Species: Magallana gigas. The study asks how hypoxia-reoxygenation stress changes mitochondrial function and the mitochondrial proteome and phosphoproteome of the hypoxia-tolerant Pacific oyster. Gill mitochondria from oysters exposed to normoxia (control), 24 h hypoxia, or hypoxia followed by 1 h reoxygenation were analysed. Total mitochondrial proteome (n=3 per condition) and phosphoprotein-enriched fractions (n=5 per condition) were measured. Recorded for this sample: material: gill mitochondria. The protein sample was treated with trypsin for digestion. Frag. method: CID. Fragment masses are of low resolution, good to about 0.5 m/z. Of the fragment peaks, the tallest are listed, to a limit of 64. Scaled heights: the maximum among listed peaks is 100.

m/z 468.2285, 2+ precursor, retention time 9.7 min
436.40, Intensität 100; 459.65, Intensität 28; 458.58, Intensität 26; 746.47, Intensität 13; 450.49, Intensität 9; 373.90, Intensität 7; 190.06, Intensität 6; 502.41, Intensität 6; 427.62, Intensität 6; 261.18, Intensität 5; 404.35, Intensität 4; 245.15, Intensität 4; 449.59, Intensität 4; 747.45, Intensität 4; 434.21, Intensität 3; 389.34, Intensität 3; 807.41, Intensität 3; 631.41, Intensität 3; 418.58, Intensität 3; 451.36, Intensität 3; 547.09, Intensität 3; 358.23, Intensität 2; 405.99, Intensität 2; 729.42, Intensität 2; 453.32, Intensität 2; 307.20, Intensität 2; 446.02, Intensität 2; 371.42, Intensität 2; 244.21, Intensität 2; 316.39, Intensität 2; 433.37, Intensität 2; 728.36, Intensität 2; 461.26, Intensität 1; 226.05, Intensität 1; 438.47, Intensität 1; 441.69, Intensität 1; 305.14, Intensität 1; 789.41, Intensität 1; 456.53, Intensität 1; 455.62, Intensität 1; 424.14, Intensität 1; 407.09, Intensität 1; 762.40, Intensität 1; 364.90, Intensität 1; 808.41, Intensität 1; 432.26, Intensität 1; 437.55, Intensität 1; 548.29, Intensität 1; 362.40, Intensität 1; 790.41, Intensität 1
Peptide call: [Acetyl]-M[Oxidation]DEIKNK
Match probability: 95%
Alternative assignments: nothing close
Mods: acetylation on the N-terminus and oxidation on M1
Molecular formula: C38H66N10O15S
Precursor error: -0.6 ppm
Bonds covered: 5 of 6
Annotated peaks:
  746.47 y6
  373.90 y6^2
  190.06 b1
  502.41 y4
  261.18 y2
  747.45 y6 iso1
  434.21 b3
  389.34 y3
  631.41 y5
  729.42 y6-NH3